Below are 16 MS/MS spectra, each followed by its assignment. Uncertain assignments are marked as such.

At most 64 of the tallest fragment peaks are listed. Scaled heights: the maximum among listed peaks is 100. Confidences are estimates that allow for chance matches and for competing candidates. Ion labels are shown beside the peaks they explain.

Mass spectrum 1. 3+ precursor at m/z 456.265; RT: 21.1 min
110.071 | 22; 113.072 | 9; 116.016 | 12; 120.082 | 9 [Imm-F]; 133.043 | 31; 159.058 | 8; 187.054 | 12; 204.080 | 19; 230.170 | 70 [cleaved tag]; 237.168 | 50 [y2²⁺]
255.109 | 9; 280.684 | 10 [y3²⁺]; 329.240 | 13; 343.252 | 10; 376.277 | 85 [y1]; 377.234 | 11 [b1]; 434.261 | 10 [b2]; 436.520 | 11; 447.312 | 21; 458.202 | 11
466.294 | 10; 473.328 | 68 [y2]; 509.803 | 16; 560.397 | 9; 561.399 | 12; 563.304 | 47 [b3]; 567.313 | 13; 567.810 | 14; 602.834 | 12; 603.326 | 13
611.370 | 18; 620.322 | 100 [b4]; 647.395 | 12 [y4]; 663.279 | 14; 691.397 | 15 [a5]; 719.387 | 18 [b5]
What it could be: {"(tmt)-FGEGVSSPK(tmt) as its M+1 isotope": 0.99}
Formula: C56[13C]8H102N12[15N]2O18
Bond coverage: 8 of 8
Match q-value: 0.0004
Order not fixed by the main ion series: none

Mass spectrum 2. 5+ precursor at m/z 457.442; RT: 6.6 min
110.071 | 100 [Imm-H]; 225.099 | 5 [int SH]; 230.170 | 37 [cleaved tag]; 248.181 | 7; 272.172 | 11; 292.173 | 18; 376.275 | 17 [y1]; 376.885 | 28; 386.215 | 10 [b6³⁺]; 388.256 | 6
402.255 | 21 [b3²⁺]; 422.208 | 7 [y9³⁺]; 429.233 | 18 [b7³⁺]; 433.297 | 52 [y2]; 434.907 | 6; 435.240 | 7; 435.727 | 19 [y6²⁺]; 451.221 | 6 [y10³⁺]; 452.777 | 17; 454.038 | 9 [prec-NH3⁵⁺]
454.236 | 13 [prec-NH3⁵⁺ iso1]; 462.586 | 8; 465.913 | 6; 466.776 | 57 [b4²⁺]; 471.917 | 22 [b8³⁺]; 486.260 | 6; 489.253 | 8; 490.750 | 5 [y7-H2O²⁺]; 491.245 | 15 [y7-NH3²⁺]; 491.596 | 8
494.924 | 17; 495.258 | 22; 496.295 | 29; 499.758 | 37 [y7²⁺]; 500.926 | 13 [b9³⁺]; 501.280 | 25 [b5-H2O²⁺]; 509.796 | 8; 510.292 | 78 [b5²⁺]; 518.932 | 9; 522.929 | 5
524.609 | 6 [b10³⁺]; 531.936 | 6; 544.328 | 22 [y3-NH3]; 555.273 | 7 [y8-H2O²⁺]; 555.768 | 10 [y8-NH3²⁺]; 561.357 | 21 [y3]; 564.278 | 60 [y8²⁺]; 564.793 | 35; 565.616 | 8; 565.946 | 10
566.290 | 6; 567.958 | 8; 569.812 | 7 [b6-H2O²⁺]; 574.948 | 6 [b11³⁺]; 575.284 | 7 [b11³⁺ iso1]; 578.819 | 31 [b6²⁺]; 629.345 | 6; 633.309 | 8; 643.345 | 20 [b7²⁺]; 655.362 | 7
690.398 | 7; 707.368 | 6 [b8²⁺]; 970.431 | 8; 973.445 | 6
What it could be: {"(tmt)-SK(tmt)EESHEQSAEQGK(tmt) plus a sodium ion in place of a proton (+21.982 Da), site not determined": 0.90}

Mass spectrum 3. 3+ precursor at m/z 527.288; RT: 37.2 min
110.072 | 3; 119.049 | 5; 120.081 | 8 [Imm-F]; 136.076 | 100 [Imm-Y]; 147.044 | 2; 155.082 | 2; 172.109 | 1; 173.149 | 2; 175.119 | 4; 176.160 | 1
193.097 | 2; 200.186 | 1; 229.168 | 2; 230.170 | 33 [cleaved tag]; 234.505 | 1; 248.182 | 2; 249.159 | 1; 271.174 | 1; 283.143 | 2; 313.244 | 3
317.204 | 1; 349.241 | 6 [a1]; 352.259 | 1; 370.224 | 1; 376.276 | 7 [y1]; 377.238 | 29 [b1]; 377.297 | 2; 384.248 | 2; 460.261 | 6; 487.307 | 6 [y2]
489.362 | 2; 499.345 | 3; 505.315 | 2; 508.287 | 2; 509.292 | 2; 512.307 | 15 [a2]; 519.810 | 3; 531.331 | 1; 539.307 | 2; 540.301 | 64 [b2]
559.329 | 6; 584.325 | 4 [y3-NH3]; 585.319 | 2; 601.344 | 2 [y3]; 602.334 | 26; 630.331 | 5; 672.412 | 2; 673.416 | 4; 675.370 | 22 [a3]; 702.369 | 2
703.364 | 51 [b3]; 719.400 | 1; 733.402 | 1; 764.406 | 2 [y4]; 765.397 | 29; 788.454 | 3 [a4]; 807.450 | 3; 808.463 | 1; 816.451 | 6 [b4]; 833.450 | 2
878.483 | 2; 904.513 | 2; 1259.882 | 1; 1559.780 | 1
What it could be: {"(tmt)-FYYIYNE(-h2o)K(tmt)": 0.80}

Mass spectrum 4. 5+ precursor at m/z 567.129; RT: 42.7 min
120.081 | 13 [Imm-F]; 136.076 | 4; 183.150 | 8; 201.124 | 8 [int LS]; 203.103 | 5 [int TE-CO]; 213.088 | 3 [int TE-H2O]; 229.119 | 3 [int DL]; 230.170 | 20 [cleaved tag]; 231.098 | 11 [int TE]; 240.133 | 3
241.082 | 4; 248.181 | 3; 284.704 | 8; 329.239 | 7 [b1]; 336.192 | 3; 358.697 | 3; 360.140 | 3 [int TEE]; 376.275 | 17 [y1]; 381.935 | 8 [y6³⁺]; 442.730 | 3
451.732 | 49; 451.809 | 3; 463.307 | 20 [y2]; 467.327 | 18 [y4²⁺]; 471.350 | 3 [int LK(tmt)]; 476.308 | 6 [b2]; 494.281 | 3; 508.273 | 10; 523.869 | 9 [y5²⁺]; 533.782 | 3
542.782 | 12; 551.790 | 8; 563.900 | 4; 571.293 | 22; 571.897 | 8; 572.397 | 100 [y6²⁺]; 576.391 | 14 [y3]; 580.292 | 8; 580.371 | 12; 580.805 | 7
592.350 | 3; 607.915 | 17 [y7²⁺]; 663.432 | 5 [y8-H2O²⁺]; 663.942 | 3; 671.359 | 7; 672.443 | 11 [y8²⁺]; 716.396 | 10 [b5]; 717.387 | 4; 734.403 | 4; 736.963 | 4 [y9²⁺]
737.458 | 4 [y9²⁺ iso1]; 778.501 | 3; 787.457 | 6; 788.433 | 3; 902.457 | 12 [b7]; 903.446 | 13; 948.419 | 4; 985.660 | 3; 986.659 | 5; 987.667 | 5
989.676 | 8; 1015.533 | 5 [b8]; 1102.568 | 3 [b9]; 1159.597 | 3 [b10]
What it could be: {"(tmt)-VFS(-h2o)NGADLSGVTEEAPLK(tmt)LSK(tmt)": 0.50, "(tmt)-VFSNGAD(-h2o)LSGVTEEAPLK(tmt)LSK(tmt)": 0.35}
The peaks do not settle the modification site.

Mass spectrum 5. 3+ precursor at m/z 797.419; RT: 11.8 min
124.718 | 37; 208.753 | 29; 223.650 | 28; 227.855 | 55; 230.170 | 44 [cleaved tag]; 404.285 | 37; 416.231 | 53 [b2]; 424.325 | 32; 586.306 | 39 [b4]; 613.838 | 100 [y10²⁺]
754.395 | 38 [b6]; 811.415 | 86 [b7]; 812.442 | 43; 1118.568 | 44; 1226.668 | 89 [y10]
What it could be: {"(tmt)-GEP(ox)GPAGPQGAPGPAGEEGK(tmt)R": 0.40}

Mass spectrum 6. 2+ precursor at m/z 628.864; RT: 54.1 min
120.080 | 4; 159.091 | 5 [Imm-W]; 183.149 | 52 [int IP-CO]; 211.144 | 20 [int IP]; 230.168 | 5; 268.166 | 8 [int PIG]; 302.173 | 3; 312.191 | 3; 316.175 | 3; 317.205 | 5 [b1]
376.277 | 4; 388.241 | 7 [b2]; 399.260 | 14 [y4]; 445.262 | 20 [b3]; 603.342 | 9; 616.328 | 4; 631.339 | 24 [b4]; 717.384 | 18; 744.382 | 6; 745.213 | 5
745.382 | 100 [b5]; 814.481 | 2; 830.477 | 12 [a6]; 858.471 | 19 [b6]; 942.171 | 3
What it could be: {"(tmt)-SAGWNIPIGL": 0.99}
Formula: C56[13C]4H94N13[15N]O15
Bond coverage: 6 of 9
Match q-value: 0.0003
Order not fixed by the main ion series: P7-L10

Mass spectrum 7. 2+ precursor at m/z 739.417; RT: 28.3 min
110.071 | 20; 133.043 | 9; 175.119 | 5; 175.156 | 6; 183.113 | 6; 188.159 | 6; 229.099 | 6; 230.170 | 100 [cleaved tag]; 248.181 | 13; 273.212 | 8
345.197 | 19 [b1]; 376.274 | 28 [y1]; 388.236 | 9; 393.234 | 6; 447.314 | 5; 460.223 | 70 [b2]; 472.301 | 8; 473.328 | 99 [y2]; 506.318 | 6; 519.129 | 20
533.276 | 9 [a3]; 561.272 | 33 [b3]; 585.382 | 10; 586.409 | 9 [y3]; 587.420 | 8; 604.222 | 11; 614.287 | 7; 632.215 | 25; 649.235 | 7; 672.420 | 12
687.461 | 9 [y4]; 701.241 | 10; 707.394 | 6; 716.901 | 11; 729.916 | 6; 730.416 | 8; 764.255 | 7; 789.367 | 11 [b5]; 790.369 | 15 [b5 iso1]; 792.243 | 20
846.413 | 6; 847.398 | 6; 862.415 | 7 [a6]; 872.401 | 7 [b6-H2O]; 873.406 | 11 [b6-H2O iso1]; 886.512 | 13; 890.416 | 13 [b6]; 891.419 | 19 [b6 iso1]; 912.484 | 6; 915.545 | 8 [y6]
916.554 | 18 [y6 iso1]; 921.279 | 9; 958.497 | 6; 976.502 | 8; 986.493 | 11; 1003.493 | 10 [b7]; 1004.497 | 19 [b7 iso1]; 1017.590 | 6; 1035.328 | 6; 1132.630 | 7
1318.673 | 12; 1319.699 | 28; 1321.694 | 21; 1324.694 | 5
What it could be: {"(tmt)-DDTPMTLPK(tmt) as its M+2 isotope": 0.99}
Formula: C59[13C]8H112N12[15N]2O20S
Bond coverage: 7 of 8
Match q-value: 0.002
Order not fixed by the main ion series: P4-M5

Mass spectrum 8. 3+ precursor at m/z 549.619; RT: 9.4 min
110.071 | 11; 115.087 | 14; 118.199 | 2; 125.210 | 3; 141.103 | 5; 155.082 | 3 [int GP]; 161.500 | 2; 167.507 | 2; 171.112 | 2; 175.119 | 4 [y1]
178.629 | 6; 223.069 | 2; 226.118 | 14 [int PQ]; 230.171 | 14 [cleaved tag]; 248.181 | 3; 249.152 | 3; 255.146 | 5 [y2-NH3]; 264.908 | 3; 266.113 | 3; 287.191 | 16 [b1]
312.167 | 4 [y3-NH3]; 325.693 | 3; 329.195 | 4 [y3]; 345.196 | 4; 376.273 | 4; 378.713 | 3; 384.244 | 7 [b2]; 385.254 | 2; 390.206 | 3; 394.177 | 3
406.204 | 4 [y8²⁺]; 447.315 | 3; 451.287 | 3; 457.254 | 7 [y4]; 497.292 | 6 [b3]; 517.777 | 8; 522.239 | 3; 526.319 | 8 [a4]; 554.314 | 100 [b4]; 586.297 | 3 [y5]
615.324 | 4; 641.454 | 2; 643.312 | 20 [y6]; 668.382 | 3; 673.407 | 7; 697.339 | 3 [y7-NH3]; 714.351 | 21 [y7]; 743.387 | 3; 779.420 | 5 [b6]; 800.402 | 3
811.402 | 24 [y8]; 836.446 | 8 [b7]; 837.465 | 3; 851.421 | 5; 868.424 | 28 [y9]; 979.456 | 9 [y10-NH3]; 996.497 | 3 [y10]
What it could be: {"(tmt)-GPP(ox)GPQGPAGEQGPR": 0.75}

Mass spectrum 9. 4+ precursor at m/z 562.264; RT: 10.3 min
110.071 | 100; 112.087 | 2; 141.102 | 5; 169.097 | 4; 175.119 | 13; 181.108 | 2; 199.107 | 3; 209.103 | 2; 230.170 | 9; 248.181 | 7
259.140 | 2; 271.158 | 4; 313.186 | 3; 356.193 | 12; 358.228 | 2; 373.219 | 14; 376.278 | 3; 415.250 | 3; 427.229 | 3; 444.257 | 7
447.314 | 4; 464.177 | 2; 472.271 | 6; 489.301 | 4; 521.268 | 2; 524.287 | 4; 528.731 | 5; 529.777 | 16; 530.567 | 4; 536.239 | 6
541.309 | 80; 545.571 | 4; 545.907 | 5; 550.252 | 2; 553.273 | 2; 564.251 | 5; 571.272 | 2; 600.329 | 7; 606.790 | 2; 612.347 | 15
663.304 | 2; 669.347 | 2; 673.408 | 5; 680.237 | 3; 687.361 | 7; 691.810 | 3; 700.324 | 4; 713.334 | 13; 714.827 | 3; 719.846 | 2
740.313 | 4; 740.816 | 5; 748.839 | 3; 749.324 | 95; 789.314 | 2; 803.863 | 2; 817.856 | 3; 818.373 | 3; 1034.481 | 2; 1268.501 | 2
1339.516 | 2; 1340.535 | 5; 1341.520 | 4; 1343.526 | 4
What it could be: no peptide assigned

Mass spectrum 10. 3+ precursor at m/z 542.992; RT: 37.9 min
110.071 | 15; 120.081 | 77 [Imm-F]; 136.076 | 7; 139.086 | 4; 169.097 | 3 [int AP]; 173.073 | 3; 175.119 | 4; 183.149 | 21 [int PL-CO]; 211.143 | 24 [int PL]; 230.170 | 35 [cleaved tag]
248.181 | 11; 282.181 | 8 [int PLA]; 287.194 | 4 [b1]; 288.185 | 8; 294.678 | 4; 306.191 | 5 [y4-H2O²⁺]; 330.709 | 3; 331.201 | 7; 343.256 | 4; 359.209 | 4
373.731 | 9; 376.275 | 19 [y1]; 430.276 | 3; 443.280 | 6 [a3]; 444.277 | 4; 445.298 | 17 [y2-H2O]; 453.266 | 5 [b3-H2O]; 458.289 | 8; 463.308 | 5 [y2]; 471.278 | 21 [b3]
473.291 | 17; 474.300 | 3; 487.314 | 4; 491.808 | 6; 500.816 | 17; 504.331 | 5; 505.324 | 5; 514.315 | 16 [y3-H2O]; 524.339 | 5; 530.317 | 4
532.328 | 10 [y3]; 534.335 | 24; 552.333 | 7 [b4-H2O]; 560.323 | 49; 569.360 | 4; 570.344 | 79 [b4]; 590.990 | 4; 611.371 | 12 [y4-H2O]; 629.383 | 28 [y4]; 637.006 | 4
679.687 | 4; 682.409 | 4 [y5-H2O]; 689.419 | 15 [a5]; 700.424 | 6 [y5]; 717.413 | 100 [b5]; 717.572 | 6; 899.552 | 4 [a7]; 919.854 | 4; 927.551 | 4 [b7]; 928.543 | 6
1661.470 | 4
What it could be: {"(tmt)-GPSVFPLAPS(-h2o)SK(tmt)": 0.50, "(tmt)-GPSVFPLAPSS(-h2o)K(tmt)": 0.40}
The peaks do not settle the modification site.

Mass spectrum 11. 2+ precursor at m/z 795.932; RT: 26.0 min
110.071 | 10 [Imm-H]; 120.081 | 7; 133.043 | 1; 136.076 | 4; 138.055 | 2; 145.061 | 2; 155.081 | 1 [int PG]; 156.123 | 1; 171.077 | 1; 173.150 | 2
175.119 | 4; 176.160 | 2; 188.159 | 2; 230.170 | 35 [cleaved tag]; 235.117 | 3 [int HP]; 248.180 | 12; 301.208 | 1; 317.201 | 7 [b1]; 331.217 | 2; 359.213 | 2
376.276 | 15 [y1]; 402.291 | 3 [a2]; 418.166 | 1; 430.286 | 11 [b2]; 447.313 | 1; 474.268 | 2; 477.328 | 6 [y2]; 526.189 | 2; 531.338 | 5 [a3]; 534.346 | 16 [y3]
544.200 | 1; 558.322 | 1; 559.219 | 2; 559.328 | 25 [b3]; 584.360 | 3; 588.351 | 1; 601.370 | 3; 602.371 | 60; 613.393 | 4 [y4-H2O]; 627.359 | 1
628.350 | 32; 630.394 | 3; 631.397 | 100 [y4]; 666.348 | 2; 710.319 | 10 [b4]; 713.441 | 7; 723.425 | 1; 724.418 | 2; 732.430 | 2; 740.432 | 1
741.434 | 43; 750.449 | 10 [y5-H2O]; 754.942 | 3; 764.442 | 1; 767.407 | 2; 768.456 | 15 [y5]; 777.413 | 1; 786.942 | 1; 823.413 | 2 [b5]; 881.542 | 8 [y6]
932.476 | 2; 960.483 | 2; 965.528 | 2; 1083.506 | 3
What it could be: {"(tmt)-SLEC(triox)LHPGTK(tmt)": 0.90}
Formula: C62[13C]8H117N15[15N]2O22S
Bond coverage: 9 of 9
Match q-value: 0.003
Order not fixed by the main ion series: none

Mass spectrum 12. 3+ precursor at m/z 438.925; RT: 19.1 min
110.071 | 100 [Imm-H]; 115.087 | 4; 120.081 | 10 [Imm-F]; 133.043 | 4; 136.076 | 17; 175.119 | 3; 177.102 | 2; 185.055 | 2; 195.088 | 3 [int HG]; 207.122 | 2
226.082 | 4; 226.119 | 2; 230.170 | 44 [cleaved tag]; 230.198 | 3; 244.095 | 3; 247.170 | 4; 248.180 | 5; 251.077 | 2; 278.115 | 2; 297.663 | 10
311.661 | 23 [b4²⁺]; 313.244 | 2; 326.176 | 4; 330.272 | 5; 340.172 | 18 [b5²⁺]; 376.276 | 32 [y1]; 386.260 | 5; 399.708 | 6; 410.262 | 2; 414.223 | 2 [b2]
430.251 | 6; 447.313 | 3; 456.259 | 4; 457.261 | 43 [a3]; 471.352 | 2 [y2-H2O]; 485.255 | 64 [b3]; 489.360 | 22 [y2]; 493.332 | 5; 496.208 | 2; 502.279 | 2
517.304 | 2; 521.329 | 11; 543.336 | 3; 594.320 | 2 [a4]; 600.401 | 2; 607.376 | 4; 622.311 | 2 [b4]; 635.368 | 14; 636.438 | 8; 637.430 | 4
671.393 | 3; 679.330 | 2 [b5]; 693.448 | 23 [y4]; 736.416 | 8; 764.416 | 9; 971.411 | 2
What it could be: {"(tmt)-D(-h2o)SAHGFLK(tmt)": 0.45, "(tmt)-DS(-h2o)AHGFLK(tmt)": 0.45}
The peaks do not settle the modification site.

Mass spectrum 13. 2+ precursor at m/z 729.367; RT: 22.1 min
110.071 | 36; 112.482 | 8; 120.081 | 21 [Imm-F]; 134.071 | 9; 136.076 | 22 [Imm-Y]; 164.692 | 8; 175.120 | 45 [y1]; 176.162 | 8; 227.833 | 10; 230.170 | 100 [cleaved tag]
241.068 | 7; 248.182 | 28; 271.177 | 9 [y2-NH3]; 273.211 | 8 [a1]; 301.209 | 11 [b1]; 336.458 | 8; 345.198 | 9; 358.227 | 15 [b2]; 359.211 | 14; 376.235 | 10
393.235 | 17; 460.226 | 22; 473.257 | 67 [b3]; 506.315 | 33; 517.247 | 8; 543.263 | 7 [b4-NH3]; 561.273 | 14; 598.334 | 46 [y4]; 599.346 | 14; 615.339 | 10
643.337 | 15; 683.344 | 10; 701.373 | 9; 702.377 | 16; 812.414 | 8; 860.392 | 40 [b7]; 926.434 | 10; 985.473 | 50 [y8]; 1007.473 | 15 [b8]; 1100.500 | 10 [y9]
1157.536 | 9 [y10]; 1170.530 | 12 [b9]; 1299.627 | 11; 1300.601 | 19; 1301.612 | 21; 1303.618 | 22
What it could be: {"(tmt)-AGN(deam)SQGDFYIR": 0.99}
Formula: C61[13C]4H97N16[15N]O21
Bond coverage: 7 of 10
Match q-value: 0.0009
Order not fixed by the main ion series: S4-D7

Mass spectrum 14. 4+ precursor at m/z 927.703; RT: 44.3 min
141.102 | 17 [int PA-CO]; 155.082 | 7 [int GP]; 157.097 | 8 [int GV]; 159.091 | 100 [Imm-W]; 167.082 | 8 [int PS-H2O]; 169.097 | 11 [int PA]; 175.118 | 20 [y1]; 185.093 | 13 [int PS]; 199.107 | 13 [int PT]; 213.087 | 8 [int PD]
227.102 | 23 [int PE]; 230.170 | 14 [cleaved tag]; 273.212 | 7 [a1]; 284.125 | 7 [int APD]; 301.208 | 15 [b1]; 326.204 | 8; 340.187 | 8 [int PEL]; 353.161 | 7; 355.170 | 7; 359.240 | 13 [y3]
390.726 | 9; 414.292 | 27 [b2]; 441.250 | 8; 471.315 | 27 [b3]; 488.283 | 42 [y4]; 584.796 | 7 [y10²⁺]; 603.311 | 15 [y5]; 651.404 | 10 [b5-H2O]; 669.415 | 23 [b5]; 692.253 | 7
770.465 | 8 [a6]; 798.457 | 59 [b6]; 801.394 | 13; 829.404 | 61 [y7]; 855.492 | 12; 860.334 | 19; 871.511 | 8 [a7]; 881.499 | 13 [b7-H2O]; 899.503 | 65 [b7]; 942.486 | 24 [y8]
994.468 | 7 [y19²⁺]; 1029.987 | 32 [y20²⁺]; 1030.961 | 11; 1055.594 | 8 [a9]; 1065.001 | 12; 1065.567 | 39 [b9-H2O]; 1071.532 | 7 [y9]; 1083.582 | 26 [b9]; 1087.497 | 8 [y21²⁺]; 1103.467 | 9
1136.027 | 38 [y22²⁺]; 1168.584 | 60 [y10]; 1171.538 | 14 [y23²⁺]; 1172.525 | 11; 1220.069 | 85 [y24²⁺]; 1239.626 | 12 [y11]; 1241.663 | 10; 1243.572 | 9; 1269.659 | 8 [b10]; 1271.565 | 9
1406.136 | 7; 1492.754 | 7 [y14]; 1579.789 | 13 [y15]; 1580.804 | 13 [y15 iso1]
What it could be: {"(tmt)-AIGPTETPSWPAPDAAAEDSPGVAPELPEDEAIR, carrying a sodium ion in place of a proton (+21.982 Da) at an undetermined site": 0.90}

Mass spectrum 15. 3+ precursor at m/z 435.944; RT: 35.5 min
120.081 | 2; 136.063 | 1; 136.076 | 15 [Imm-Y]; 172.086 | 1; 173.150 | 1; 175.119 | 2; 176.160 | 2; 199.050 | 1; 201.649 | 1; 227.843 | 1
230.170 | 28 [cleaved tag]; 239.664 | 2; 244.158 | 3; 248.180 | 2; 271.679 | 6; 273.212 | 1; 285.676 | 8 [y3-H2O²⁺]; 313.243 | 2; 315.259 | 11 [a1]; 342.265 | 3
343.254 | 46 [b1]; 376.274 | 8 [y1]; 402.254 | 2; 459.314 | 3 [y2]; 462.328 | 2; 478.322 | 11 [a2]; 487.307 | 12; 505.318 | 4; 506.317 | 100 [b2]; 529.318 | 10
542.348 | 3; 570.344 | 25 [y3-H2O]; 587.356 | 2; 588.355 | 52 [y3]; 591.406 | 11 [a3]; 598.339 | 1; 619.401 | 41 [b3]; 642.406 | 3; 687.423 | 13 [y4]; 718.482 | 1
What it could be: {"(tmt)-IYLVET(-h2o)K(tmt)": 0.60, "(tmt)-IYLVE(-h2o)TK(tmt)": 0.30}
The peaks do not settle the modification site.

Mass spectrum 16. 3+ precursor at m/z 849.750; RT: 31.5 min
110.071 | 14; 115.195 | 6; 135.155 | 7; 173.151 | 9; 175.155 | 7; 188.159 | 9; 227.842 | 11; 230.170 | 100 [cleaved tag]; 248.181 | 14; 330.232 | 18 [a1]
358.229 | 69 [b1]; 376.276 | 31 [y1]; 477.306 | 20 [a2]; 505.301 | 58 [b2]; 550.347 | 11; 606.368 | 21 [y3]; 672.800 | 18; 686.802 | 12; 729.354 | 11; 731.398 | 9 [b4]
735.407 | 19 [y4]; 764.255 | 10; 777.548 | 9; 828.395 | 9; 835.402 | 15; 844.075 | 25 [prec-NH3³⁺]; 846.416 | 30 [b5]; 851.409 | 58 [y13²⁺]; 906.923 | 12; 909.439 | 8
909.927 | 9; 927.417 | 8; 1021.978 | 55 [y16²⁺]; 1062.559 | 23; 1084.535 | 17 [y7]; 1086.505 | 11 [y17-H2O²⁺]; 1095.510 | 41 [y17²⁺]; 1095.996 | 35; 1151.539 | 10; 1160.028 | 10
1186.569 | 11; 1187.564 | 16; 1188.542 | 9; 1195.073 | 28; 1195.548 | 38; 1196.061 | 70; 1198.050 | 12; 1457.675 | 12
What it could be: {"(tmt)-QFPEDGSVC(cam)TLPTEETEK(tmt) plus a sodium ion in place of a proton (+21.982 Da), site not determined": 0.40}

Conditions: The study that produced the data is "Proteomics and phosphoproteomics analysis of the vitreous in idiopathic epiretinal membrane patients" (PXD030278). The sample was prepared from Homo sapiens. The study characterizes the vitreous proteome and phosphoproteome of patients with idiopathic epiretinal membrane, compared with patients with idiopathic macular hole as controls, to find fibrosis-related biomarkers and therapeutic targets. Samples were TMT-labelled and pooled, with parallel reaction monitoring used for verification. Experimental condition: material: vitreous humor. enzyme=trypsin. The instrument was Orbitrap Exploris 480, and the fragmentation method was HCD.